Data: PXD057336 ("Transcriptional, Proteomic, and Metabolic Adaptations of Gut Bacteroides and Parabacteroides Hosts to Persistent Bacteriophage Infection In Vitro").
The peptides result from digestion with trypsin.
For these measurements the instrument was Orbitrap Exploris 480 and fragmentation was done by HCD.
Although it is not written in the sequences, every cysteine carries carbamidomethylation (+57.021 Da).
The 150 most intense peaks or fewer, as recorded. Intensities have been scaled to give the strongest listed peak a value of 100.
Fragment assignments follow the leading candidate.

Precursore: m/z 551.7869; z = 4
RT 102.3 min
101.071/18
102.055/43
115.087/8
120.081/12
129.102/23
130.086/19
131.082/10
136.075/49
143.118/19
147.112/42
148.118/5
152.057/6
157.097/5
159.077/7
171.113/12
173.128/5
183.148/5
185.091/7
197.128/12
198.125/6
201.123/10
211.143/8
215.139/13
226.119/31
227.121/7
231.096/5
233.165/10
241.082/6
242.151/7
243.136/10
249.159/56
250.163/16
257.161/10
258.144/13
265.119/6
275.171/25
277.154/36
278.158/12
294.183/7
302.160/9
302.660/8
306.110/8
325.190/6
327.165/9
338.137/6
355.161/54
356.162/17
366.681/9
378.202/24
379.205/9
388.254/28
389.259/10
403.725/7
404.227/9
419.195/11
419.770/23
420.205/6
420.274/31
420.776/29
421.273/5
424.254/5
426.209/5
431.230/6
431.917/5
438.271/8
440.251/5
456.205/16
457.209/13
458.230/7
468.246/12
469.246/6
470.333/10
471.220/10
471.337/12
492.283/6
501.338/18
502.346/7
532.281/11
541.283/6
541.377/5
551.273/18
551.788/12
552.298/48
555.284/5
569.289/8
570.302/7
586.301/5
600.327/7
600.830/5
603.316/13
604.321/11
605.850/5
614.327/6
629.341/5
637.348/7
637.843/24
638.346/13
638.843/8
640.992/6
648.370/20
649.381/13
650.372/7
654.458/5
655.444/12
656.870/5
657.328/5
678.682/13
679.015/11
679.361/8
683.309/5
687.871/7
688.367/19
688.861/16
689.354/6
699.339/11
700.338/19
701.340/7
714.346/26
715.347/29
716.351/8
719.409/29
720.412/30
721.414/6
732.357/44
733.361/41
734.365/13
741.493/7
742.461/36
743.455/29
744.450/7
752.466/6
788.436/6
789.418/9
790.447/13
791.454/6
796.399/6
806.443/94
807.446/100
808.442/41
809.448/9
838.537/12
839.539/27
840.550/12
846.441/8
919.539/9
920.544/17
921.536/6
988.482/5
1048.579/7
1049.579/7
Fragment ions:
y1+ 147.112
y4+ 492.283
y12++ 699.339
b5+ 649.381
b7+ 807.446
y1-H2O+ 129.102
y1-NH3+ 130.086
y5-H2O++ 294.183
b7-H2O+ 789.418
a2+ 233.165
p++++ 551.788
imm Q 101.071
imm E 102.055
imm F 120.081
y1+ iso1 148.118
b7+ iso1 808.442
b7+ iso2 809.448
Possible peptides: {"LFQFLSAQFGETETLTLMK": "60%"}
Precursor neutral mass: 2203.118 Da
Probable second peptide in the scan: LYTPQEISAM(+15.99)ILQK [z=3] - y2+ 275.171, b2+ 277.154, b3+ 378.202, y3+ 388.254, y4+ 501.338, b5+ 603.316, y5+ 648.370, y6+ 719.409, b6+ 732.357, y7+ 806.443